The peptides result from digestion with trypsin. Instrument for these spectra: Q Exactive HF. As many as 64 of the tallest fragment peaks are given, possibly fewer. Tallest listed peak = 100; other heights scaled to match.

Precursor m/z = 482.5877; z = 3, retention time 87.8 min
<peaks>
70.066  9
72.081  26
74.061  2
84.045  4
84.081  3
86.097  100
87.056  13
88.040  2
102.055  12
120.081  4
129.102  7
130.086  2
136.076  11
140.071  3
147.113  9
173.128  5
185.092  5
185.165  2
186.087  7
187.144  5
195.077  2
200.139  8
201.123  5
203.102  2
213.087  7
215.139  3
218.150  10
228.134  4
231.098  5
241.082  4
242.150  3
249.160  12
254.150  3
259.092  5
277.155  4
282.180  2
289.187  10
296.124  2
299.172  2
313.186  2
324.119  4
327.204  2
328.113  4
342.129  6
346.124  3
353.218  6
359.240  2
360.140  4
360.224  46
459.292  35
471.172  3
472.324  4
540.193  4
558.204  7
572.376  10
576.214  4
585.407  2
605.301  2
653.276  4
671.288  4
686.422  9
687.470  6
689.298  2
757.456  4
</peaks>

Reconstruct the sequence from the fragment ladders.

Precursor (3+) at m/z 482.5877: neutral mass 1444.741 Da.

From a start of water plus a proton (19.018), the y ions read from the C-terminal end:
y1 147.113: +128.095 = K
y2 218.150: +71.037 = A
y3 289.187: +71.037 = A
y4 360.224: +71.037 = A
y5 459.292: +99.068 = V
y6 572.376: +113.084 = L/I
y7 686.422: +114.046 = N
y8 757.456: +71.034 = A
Going from the last y ion to the whole peptide (MH+): 688.29 = unidentified residues

b ladder (N-terminus first), start = proton (1.007):
b2 231.098: +230.091 = a gap (could be E + T, or M + V, in either order)
b3 360.140: +129.042 = E
b5 576.214: +216.074 = a gap (could be D + T, or E + S, in either order)
b6 689.298: +113.084 = L/I

Result: [230.091]E[216.074]LANLVAAAK, incomplete where a mass is shown. Read L as L or I.

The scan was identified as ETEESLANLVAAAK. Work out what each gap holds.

Gap 230.091 -> ET (230.090)
Gap 216.074 -> ES (216.075)
Whole peptide: calculated 1444.741 Da, measured 1444.741.

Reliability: 99%
Identified fragments: imm V = 72.08, y(1)^2 = 74.06, imm E-H2O = 84.05, imm K-NH3 = 84.08, imm L/I = 86.10, imm N = 87.06, a(1) = 102.06, y(1)-H2O = 129.10, y(1)-NH3 = 130.09, y(1) = 147.11, internal-AN = 186.09, y(2)-H2O = 200.14, y(2)-NH3 = 201.12, a(2) = 203.10, b(2)-H2O = 213.09, y(2) = 218.15, internal-NL = 228.13, b(2) = 231.10, internal-EE-H2O = 241.08, internal-VAA = 242.15, internal-EE = 259.09, y(3) = 289.19, internal-LAN = 299.17, internal-VAAA = 313.19, internal-NLV = 327.20, internal-EES-H2O = 328.11, b(3)-H2O = 342.13, internal-EES = 346.12, b(3) = 360.14, y(4) = 360.22, y(5) = 459.29, b(4)-H2O = 471.17, b(5)-H2O = 558.20, y(6) = 572.38, b(5) = 576.21, b(6)-H2O = 671.29, y(7) = 686.42, b(6) = 689.30, y(8) = 757.46